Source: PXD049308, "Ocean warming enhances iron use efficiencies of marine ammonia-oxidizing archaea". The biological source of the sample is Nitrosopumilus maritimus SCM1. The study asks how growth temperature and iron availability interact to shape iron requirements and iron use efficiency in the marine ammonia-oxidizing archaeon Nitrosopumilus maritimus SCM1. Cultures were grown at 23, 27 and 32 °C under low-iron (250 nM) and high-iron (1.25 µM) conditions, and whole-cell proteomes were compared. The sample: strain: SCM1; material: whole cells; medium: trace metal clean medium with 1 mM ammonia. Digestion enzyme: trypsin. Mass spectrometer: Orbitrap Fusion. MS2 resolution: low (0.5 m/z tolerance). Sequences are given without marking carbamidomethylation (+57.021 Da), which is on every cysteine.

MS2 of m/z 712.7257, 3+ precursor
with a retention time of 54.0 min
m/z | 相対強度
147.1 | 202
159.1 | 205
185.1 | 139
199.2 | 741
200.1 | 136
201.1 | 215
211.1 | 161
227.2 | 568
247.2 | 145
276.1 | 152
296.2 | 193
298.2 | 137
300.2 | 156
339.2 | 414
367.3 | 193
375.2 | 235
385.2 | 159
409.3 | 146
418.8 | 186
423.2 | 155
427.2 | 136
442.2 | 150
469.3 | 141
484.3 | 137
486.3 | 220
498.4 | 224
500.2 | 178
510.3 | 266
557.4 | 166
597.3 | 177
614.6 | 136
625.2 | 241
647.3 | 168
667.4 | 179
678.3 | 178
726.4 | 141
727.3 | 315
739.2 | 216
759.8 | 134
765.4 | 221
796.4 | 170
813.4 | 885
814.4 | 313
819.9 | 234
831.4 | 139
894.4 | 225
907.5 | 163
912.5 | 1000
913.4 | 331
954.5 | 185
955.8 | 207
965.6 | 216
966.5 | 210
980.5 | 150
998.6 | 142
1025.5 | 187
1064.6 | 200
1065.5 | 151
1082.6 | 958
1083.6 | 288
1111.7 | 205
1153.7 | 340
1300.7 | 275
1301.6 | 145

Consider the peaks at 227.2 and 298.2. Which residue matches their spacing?
The match is alanine (A): gap 71.0, residue mass 71.0.

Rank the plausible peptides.
ILASLPLQFAGIVSTDSFEK (very strong)

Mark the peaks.
* 147.1 = y1
* 199.2 = a2
* 227.2 = b2
* 276.1 = y2
* 298.2 = b3
* 367.3 = b4-H2O
* 385.2 = b4
* 423.2 = y3
* 498.4 = b5
* 510.3 = y4
* 625.2 = y5
* 726.4 = y6
* 796.4 = y7-NH3
* 813.4 = y7
* 814.4 = y7 iso1
* 819.9 = y15^2
* 894.4 = y8-H2O
* 912.5 = y8
* 913.4 = y8 iso1
* 955.8 = y18^2
* 965.6 = b9-H2O
* 1025.5 = y9
* 1064.6 = y10-H2O
* 1065.5 = y10-H2O iso1
* 1082.6 = y10
* 1083.6 = y10 iso1
* 1111.7 = b11
* 1153.7 = y11
* 1300.7 = y12
* 1301.6 = y12 iso1

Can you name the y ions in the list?
y1, y2, y3, y4, y5, y6, y7, y8, y9, y10, y11, y12, y15 and y18.

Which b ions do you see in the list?
b2, b3, b4, b5 and b11.